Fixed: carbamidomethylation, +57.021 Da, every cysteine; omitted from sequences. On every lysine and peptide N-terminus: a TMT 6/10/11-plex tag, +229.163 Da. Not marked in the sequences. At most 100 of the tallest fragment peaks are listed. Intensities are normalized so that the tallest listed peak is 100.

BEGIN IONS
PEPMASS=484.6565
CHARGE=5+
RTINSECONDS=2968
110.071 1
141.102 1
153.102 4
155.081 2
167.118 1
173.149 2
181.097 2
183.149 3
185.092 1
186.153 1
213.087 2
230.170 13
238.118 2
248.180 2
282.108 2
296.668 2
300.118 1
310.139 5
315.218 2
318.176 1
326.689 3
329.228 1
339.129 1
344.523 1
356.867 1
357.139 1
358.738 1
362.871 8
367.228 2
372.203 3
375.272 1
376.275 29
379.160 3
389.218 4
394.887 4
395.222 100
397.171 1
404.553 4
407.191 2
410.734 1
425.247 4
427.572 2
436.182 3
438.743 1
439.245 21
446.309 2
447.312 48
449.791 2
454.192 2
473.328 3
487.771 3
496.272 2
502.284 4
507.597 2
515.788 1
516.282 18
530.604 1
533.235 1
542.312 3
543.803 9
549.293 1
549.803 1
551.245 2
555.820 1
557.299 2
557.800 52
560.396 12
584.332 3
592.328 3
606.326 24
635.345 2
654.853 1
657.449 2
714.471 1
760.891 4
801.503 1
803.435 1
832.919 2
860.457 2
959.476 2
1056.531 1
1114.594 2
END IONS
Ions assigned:
| m/z | ion |
|---|---|
| 110.071 | Imm-H |
| 155.081 | internal GP |
| 185.092 | internal PD-CO |
| 213.087 | internal PD |
| 230.170 | whole tag |
| 282.108 | internal PDS-H2O |
| 300.118 | internal PDS |
| 310.139 | internal PPD |
| 318.176 | b3-NH3^2 |
| 326.689 | b3^2 |
| 329.228 | y4^2 |
| 344.523 | b8^3 |
| 357.139 | internal PDSG |
| 367.228 | b1 |
| 376.275 | y1 |
| 397.171 | internal PPDS |
| 407.191 | internal PPPD |
| 410.734 | b5^2 |
| 439.245 | b6^2 |
| 447.312 | y2 |
| 454.192 | internal PPDSG |
| 487.771 | b7^2 |
| 496.272 | b2 |
| 516.282 | b8^2 |
| 551.245 | internal PPPDSG |
| 555.820 | y9^2 |
| 557.800 | b9-H3PO4^2 |
| 560.396 | y3 |
| 606.326 | b10-H3PO4^2 |
| 635.345 | b3-NH3 |
| 654.853 | b11-H3PO4^2 |
| 657.449 | y4 |
| 714.471 | y5 |
| 760.891 | b13-H3PO4^2 |
| 801.503 | y6 |
| 803.435 | b5-NH3 |
| 832.919 | b15-H3PO4^2 |
| 860.457 | b6-NH3 |
| 1114.594 | b9-H3PO4 |
Putative peptide: HERPAGPGT[Phospho]PPPDSGPLAK, 0.99
PTMs: phosphorylation on T9
Calculated mass: 2418.2463 Da
Bonds covered: 14 of 18
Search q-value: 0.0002
From protein: eIF-2-alpha kinase GCN2 (EIF2AK4, Q9P2K8)
Organism: Homo sapiens

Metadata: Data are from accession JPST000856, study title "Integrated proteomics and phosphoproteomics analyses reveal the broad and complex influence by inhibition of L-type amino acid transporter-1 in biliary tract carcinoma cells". The sample analysed here came from Homo sapiens. Sample conditions: strain: HuCCT1; material: biliary tract cancer cells; extract: IMAC phosphopeptide enrichment. Proteolysis: trypsin. Acquisition instrument: Q Exactive.